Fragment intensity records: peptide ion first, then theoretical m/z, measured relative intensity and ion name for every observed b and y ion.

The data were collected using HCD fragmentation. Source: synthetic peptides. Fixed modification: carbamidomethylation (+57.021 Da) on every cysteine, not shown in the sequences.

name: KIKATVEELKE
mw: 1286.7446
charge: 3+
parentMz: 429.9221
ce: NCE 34
mz,int,Ion
148.06,919,y1
242.19,719,b2
271.69,40,b5 2+
276.16,999,y2
370.28,40,b3
389.24,320,y3
441.32,40,b4
518.28,160,y4
523.79,80,y9 2+
542.37,80,b5
580.33,40,y10 2+
647.32,320,y5
746.39,40,y6
899.52,40,b8
918.48,40,y8
//

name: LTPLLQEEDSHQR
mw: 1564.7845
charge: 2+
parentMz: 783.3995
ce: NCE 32
mz,int,Ion
175.12,220,y1
215.14,130,b2
303.18,110,y2
312.19,40,b3
425.28,80,b4
440.24,80,y3
514.72,20,y8 2+
527.27,330,y4
571.27,150,y9 2+
627.81,120,y10 2+
642.30,150,y5
676.33,999,y11 2+
726.86,70,y12 2+
771.34,260,y6
900.38,490,y7
1028.44,589,y8
1141.52,529,y9
1254.61,110,y10
1351.66,230,y11
//

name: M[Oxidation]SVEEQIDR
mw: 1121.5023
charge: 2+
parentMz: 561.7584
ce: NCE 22
mz,int,Ion
175.12,130,y1
235.07,549,b2
290.15,230,y2
334.14,589,b3
395.19,40,y6 2+
403.23,160,y3
444.72,50,y7 2+
463.19,170,b4
531.29,250,y4
592.23,90,b5
660.33,410,y5
720.29,40,b6
789.37,999,y6
833.37,70,b7
888.44,490,y7
948.40,50,b8
975.47,150,y8
//

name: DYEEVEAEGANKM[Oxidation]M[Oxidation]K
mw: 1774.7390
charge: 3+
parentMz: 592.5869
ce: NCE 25
mz,int,Ion
147.11,10,y1
279.10,260,b2
406.19,20,y7 2+
408.14,80,b3
470.71,10,y8 2+
506.23,80,y9 2+
537.18,50,b4
570.75,220,y10 2+
620.29,260,y11 2+
636.25,10,b5
684.81,490,y12 2+
749.33,999,y13 2+
811.38,30,y7
//

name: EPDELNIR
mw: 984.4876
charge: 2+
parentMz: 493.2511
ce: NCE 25
mz,int,Ion
175.12,270,y1
288.20,360,y2
380.20,60,y6 2+
402.25,999,y3
428.73,190,y7 2+
515.33,879,y4
644.37,180,y5
759.40,460,y6
//